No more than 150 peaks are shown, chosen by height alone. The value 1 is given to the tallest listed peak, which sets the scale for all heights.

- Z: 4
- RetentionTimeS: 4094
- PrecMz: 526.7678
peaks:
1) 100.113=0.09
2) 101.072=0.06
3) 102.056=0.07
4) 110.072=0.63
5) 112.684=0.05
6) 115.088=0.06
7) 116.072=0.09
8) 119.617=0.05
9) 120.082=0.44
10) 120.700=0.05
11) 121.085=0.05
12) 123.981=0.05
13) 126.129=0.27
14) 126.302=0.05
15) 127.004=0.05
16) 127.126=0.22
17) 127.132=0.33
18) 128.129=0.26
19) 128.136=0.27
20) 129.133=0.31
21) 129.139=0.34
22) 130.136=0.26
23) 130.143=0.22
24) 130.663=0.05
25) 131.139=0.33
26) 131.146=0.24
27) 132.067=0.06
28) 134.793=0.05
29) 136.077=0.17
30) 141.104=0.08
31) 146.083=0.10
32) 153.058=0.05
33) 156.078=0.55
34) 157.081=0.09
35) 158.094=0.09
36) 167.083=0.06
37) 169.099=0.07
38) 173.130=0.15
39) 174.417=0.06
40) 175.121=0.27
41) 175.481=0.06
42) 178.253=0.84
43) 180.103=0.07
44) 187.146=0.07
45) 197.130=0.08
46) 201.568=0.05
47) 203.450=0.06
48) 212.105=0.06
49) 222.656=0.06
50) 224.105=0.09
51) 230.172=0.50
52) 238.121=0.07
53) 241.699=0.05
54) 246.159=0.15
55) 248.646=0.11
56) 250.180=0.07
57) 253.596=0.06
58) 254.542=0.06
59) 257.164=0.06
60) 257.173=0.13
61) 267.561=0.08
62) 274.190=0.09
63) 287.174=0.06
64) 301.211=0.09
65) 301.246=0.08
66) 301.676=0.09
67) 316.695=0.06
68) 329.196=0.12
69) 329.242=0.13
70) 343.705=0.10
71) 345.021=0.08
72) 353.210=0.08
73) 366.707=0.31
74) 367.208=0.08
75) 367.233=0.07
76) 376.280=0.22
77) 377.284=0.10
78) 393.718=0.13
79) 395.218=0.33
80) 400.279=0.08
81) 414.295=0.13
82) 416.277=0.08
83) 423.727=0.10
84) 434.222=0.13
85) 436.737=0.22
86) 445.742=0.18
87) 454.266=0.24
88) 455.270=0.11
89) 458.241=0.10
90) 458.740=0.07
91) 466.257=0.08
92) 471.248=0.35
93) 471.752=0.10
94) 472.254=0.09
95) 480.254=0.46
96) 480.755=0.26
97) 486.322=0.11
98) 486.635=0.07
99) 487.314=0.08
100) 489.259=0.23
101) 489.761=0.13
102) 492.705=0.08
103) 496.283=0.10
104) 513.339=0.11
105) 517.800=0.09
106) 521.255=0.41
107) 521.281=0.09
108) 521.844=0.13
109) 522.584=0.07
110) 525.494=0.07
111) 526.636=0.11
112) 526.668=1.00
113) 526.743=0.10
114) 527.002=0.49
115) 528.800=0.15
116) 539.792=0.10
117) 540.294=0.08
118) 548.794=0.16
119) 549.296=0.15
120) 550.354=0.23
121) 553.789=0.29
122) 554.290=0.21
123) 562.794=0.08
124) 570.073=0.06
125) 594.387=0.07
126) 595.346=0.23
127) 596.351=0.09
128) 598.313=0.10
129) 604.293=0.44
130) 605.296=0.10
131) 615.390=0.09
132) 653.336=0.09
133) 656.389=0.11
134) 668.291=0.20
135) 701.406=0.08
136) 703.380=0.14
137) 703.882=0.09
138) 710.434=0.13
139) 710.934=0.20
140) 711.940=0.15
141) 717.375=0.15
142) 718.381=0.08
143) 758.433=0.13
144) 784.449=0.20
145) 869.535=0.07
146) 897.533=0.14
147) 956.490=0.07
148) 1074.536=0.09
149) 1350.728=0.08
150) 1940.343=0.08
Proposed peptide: [+229.1629]-HLDHGTSFAQIM[+15.9949]SC[+57.0215]VR (99%)
Theoretical neutral mass: 2103.0193 Da | Matched intensity: 44% | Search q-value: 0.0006 | Taxon: Desulfitobacterium hafniense | Observed mass: 2103.042 Da | Cleavage: one end was not made by the enzyme | Residues whose order the peaks leave open: L2-D3, Q10-I11
Fragment annotation: 101.072 [imm. Q], 110.072 [imm. H], 120.082 [imm. F], 121.085 [imm. F 13C], 126.129 [reporter], 127.126 [reporter], 127.132 [reporter], 128.129 [reporter], 128.136 [reporter], 129.133 [reporter], 129.139 [reporter], 130.136 [reporter], 130.143 [reporter], 131.139 [reporter], 131.146 [reporter], 158.094 [y(1)-NH3], 175.121 [y(1)], 230.172 [intact tag], 257.164 [y(2)-NH3], 274.190 [y(2)], 366.707 [b(4)²⁺], 367.208 [b(4)²⁺ 13C], 367.233 [b(1)], 395.218 [b(5)²⁺], 434.222 [y(3)], 436.737 [b(6)-H2O²⁺], 445.742 [b(6)²⁺], 480.254 [b(7)-H2O²⁺], 480.755 [b(7)-H2O²⁺ 13C], 489.259 [b(7)²⁺], 489.761 [b(7)²⁺ 13C], 521.255 [y(4)], 553.789 [b(8)-H2O²⁺], 554.290 [b(8)-H2O²⁺ 13C], 562.794 [b(8)²⁺], 595.346 [b(3)], 596.351 [b(3) 13C], 598.313 [b(9)²⁺], 604.293 [y(5)-CH4SO], 605.296 [y(5)-CH4SO 13C], 653.336 [b(10)-H2O²⁺], 668.291 [y(5)], 717.375 [y(6)-CH4SO], 718.381 [y(6)-CH4SO 13C]

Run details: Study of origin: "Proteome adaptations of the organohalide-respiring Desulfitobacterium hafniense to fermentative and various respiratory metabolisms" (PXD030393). Taxonomy: Desulfitobacterium hafniense DCB-2. The digestion used trypsin. Fragmentation by HCD; spectra measured on Orbitrap Fusion Lumos.